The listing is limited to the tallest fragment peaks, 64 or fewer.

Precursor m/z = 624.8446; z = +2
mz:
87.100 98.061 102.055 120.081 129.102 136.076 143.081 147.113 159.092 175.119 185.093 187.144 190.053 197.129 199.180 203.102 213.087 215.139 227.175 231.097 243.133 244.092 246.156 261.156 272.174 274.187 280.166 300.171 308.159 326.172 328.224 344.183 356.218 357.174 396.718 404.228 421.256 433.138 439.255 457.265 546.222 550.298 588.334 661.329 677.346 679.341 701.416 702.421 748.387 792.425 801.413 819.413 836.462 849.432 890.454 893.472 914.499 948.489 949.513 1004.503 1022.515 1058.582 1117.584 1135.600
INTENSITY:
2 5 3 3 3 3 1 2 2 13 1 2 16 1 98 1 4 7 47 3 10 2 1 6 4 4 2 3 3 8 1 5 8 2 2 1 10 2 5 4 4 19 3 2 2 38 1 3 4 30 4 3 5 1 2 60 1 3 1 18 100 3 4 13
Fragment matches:
- imm(E), 102.055
- imm(F), 120.081
- y1, 175.119
- internal-TL-CO, 187.144
- internal-TL-H2O, 197.129
- a2, 199.180
- internal-ET-CO, 203.102
- internal-ET-H2O, 213.087
- internal-TL, 215.139
- b2, 227.175
- internal-ET, 231.097
- internal-LE, 243.133
- y2, 274.187
- internal-LET-H2O, 326.172
- a3, 328.224
- internal-LET, 344.183
- b3, 356.218
- y6²⁺, 396.718
- y3-NH3, 404.228
- y3, 421.256
- b4-H2O, 439.255
- b4, 457.265
- y4, 550.298
- y5-H2O, 661.329
- y5, 679.341
- y6, 792.425
- y7, 893.472
- y8-H2O, 1004.503
- y8, 1022.515
- y9-H2O, 1117.584
- y9, 1135.600
Top hit: LLETLEEFVR - confident
Formula: C57H93N13O18; Calculated mass: 1247.6762 Da; Error: -1.2 ppm; Bond coverage: 9 of 9; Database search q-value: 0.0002; Neutral mass: 1247.675 Da

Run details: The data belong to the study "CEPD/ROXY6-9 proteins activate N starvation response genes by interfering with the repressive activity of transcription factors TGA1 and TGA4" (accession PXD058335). The biological source of the sample is Arabidopsis thaliana. Experimental condition: strain: Col-0; material: root; treatment: biotin 150 µM, 1 h; extract: streptavidin pull-down of biotinylated proteins. Digested with trypsin. The spectra were recorded on Q Exactive HF. Multiply charged fragments may be listed at their singly charged m/z, since the data were charge-deconvoluted.